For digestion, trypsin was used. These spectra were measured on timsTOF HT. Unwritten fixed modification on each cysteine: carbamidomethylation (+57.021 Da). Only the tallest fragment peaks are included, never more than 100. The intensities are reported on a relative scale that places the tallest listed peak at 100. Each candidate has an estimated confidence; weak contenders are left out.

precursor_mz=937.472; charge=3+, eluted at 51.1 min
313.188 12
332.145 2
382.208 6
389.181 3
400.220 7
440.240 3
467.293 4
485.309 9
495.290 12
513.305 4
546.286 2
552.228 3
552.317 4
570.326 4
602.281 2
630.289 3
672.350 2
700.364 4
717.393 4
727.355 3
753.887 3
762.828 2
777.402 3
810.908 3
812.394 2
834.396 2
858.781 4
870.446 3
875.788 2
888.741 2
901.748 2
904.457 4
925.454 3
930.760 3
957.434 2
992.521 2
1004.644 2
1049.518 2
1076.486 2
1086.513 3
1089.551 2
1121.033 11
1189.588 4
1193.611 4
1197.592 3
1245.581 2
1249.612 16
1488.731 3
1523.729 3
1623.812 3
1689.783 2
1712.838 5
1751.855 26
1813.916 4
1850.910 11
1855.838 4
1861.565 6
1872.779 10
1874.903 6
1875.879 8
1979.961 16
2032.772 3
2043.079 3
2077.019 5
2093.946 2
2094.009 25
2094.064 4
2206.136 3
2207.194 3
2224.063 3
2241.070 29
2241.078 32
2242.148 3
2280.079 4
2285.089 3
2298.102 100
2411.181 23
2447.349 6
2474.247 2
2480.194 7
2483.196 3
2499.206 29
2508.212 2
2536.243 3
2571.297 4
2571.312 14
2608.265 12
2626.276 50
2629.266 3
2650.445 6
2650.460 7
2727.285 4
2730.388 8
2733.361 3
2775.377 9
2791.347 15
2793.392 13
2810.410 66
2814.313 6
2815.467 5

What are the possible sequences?
1) ALQSLGFNEVMNNSLTSVKDETDAVK [firm]

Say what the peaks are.
389.181 [y7^2+], 546.286 [y10^2+ +SVK], 753.887 [y14^2+], 810.908 [y15^2+ +N], 1751.855 [y16 +M], 1850.910 [y17 +V], 1979.961 [y18 +E], 2094.009 [y19 +N], 2241.070 [y20 +F], 1121.033 [y20^2+], 2298.102 [y21 +G], 2411.181 [y22 +L], 1249.612 [y23^2+ +S], 2626.276 [y24 +Q], 313.188 [b3 +ALQ], 400.220 [b4 +S], 513.305 [b5 +L], 570.326 [b6 +G], 717.393 [b7 +F], 2224.063 [y20-NH3], 2280.079 [y21-H2O], 1197.592 [y22-NH3^2+], 2480.194 [y23-H2O], 2608.265 [y24-H2O], 382.208 [b4-H2O], 495.290 [b5-H2O], 552.317 [b6-H2O], 700.364 [b7-NH3], 485.309 [a5], 2810.410 [parent]

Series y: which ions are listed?
y7, y10, y14, y15, y16, y17, y18, y19, y20, y21, y22, y23 and y24.